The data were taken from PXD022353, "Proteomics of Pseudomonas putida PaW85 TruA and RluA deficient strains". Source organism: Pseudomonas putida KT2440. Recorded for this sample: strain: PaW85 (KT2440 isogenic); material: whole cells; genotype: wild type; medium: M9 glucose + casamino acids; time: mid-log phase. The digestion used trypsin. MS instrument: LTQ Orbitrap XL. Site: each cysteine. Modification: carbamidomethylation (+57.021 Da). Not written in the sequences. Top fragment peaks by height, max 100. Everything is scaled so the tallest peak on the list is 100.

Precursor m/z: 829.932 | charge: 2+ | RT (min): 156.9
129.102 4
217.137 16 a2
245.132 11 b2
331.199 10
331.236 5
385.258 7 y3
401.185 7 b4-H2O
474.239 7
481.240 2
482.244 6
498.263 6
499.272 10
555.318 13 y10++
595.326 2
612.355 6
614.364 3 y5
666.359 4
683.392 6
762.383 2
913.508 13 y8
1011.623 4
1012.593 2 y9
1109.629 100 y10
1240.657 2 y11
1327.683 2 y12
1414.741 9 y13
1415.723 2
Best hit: MLSSMPVGEITQPIR (99%)
Modified residues: none
Calculated monoisotopic mass: 1657.8531 Da
Share of listed intensity explained: 71%
From protein: Chaperone SurA (surA, Q88QT4)
Protein positions: 239-253
Taxon: Pseudomonas putida
Precursor neutral mass: 1657.849 Da